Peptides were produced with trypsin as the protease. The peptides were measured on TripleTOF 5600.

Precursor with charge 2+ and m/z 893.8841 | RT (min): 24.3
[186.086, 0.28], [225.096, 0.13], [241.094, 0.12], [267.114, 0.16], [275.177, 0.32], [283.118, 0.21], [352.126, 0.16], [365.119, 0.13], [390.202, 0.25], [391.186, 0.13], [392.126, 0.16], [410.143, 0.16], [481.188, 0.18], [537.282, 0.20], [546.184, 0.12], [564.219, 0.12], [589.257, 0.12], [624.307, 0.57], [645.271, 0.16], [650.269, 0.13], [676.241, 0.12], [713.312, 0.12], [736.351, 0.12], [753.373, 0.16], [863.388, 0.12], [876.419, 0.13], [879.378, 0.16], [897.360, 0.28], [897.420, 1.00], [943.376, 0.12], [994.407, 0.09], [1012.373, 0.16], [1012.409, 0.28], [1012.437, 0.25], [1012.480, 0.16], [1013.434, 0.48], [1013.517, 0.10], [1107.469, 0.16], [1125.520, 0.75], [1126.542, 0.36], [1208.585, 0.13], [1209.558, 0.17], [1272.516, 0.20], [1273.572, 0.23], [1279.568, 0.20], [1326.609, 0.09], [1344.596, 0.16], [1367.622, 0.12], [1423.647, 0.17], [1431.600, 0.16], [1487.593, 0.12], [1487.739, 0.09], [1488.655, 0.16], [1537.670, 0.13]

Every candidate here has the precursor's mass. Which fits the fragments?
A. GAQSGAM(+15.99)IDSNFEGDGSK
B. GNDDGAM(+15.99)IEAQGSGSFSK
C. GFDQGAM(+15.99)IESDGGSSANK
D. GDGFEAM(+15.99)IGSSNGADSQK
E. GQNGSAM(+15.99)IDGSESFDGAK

The answer is E, GQNGSAM(+15.99)IDGSESFDGAK. A count of matched b and y ions gives 0 for A, 0 for B, 0 for C, 1 for D and 10 for E.

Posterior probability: 99%
Ions assigned:
- 897.420: y9
- 1125.520: y11
- 624.307: y6
- 275.177: y3
- 186.086: b2
- 1012.409: y10
- 390.202: y4
- 1272.516: y12
- 537.282: y5
- 1423.647: y15-CH4SO
- 1107.469: y11-H2O
- 753.373: y7
- 879.378: y9-H2O
- 736.351: y7-NH3
- 1487.593: y15
- 994.407: y10-H2O
- 1326.609: y13-NH3